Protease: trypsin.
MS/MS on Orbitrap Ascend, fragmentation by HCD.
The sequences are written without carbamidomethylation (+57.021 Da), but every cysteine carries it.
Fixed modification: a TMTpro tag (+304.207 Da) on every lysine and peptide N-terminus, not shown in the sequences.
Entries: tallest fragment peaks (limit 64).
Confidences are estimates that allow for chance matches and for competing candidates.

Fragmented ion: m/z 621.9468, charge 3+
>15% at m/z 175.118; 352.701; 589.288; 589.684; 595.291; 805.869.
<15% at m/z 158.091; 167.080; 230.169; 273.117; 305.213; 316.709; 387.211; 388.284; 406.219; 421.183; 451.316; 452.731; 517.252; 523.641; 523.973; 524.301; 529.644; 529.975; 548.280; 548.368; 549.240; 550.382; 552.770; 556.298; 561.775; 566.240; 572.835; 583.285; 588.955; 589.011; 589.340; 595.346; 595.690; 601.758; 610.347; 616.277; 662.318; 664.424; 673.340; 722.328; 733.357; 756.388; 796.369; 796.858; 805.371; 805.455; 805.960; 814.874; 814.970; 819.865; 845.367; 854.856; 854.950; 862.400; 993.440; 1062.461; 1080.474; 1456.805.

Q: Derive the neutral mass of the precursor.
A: 1862.819 Da, from (m/z − 1.00728) × 3.

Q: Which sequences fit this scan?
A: RQDS[Phospho]MEALQMDR, 99%

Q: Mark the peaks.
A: y1 (175.118); y3 (421.183); y4 (549.240); y5 (662.318); y6 (733.357); y7 (862.400); y8 (993.440); b3^2+ (352.701); b6^2+ (566.240); b7^2+ (601.758); b9^2+ (722.328); b11^2+ (845.367); y1-17 (158.091); y2-17 (273.117); y9-98 (1062.461); b4-98^2+ (387.211); b5-98^2+ (452.731); b6-98^2+ (517.252); b7-98^2+ (552.770); b9-98^2+ (673.340); b11-98^2+ (796.369); p-98^3+ (589.288); cleaved tag (305.213)

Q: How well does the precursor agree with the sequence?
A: The error is -8.3 ppm relative to the theoretical m/z of 621.9520.

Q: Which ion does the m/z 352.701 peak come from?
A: The peak at m/z 352.701 is assigned to b3^2+, which represents the first 3 residues (RQD), charge 2+.